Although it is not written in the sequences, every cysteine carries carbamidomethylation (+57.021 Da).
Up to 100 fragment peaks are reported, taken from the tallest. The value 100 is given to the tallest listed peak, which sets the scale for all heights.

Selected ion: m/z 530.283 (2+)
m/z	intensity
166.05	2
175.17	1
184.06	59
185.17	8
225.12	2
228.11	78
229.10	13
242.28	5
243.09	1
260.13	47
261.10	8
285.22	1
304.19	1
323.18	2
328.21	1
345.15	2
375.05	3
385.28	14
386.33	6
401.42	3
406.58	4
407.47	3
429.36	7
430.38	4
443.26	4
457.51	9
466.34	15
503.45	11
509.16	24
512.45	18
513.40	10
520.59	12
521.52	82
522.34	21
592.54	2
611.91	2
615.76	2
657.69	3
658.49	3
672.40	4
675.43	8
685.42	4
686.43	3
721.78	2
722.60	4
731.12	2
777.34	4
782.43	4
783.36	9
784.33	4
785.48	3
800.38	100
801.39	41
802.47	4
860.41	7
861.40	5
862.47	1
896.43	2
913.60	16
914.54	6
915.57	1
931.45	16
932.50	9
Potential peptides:
- KAGQHYDLK	0.99
Molecular formula: C47H74N14O14
Explained intensity: 53%
Bond coverage: 6 of 8
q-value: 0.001
Order not shown by the fragments: G3-Q4, H5-Y6
What each peak is: 800.38 is b_7; 521.52 is prec-H2O^2+; 260.13 is y_2; 801.39 is b_7 M+1; 931.45 is y_8; 913.60 is b_8; 466.34 is y_8^2+; 385.28 is b_4; 457.51 is b_8^2+ or y_8-H2O^2+; 783.36 is b_7-NH3; 932.50 is y_8 M+1; 675.43 is y_5; 860.41 is y_7; 242.28 is y_2-H2O; 861.40 is y_7 M+1; 784.33 is b_7-NH3 M+1; 685.42 is b_6; 782.43 is b_7-H2O

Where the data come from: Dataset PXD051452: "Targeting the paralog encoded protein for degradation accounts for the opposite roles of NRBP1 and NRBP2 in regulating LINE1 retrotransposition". This one is from Homo sapiens. Experimental condition: strain: MCF-7; material: cells; extract: immunoprecipitate, in-gel trypsin digest. The proteins were cleaved with trypsin. MS2 resolution: low (0.5 m/z tolerance).